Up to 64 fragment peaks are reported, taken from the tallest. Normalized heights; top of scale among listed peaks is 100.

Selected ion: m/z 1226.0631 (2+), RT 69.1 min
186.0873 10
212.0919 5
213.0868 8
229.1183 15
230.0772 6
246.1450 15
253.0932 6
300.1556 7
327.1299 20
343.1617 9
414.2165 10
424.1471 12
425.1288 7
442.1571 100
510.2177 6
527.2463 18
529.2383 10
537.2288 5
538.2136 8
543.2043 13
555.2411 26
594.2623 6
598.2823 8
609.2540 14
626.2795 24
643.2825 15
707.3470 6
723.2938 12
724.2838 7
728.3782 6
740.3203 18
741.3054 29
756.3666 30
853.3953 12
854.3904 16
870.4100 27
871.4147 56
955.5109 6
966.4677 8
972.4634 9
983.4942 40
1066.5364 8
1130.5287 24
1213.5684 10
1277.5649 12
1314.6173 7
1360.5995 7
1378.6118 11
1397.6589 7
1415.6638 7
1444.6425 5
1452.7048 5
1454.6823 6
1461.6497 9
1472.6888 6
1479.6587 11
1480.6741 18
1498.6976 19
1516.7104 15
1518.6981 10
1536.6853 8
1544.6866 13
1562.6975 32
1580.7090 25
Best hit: YLHDNLNLM[+15.9949]M[+15.9949]TTTPDNDLANL
Assignment confidence: confident
Alternative assignments: none
Modifications: oxidation on M9 and oxidation on M10; Molecular formula: C103H163N27O38S2; Calculated monoisotopic mass: 2450.1094 Da; Error: +0.9 ppm; Share of listed intensity explained: 70%; Bonds covered: 12 of 20; Protein: Hydroxylamine reductase, putative (EHI_004600, A0A8U0WP49); Residues: 519-539; Observed mass: 2450.112 Da
Annotated peaks: 246.1450 is y2; 871.4147 is y8; 972.4634 is y9; 414.2165 is b3; 529.2383 is b4; 643.2825 is b5; 756.3666 is b6; 870.4100 is b7; 983.4942 is b8; 1130.5287 is b9; 1277.5649 is b10; 1378.6118 is b11; 1479.6587 is b12; 1580.7090 is b13; 229.1183 is y2-NH3; 300.1556 is y3-NH3; 854.3904 is y8-NH3; 966.4677 is b8-NH3; 1066.5364 is b9-CH4SO; 1213.5684 is b10-CH4SO; 1314.6173 is b11-CH4SO; 1360.5995 is b11-H2O; 1415.6638 is b12-CH4SO; 1461.6497 is b12-H2O; 1516.7104 is b13-CH4SO; 1562.6975 is b13-H2O; 186.0873 is internal AN; 213.0868 is internal PD; 230.0772 is internal DN; 253.0932 is internal HD; 327.1299 is internal PDN; 343.1617 is internal DNL; 442.1571 is internal PDND; 555.2411 is internal PDNDL; 626.2795 is internal PDNDLA; 1480.6741 is b12+i

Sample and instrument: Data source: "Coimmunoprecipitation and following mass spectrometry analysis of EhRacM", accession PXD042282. The sample material stems from Entamoeba histolytica HM-1:IMSS. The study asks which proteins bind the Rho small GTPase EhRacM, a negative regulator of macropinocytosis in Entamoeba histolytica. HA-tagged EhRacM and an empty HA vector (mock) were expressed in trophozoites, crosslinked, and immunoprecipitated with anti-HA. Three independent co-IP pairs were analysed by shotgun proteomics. Conditions of this sample: strain: HM-1:IMSS; material: trophozoites; genotype: empty vector (pEhEx-HA mock); treatment: DSP crosslinking; medium: BIS medium; extract: anti-HA co-immunoprecipitation eluate. Digestion of the proteins employed trypsin. Spectra were acquired on Orbitrap Fusion Lumos.